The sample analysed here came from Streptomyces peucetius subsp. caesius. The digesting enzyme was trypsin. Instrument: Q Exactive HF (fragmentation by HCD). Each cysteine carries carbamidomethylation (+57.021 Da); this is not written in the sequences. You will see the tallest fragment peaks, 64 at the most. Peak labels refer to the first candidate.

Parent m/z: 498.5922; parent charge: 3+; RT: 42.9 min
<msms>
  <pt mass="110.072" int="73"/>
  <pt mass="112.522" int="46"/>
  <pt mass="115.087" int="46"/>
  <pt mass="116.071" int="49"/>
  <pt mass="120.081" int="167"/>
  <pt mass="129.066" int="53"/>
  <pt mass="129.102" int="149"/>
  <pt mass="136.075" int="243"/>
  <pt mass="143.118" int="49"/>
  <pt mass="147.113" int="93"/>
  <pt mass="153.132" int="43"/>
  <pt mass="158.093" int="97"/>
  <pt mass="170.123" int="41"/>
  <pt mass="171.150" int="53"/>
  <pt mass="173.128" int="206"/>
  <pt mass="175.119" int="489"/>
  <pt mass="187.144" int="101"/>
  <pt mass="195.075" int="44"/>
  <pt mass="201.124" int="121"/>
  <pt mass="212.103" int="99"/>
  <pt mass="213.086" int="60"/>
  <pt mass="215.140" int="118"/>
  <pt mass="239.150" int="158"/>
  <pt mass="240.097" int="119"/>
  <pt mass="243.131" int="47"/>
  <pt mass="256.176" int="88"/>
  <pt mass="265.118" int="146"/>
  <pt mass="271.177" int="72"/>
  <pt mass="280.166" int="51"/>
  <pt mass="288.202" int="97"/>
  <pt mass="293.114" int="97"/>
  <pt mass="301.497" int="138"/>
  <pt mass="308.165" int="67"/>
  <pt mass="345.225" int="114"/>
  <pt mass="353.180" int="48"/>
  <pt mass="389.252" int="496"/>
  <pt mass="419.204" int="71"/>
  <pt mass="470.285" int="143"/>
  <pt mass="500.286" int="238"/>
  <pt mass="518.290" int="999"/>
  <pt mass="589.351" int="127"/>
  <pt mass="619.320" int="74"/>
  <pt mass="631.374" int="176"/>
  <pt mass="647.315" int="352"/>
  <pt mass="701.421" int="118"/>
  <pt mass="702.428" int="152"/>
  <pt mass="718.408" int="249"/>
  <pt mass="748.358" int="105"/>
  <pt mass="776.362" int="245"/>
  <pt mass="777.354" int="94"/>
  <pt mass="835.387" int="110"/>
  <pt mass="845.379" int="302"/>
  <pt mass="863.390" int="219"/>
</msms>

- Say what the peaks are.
  175.119: y1 +R, 288.202: y2 +L, 389.252: y3 +T, 518.290: y4 +E, 631.374: y5 +L, 718.408: y6 +S, 256.176: b2 +VR, 647.315: b5 +FDE, 776.362: b6 +E, 863.390: b7 +S, 158.093: y1-17, 271.177: y2-17, 500.286: y4-18, 239.150: b2-17, 120.081: b2-17^2, 845.379: b7-18, 619.320: a5, 748.358: a6, 173.128: SL-28 internal, 187.144: TL-28 internal, 201.124: SL internal, 215.140: TL internal, 243.131: LE internal, 419.204: RFD internal

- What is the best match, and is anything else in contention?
  VRFDEESLETLR
Certainty: firm, 99%

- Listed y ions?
  y1, y2, y3, y4, y5 and y6.

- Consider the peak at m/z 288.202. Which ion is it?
  The signal at m/z 288.202 corresponds to y2, namely the last 2 residues (LR), charge 1+.

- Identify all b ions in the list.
  b2, b5, b6 and b7.

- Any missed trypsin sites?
  Missed cleavages: 1; C-terminal to R2.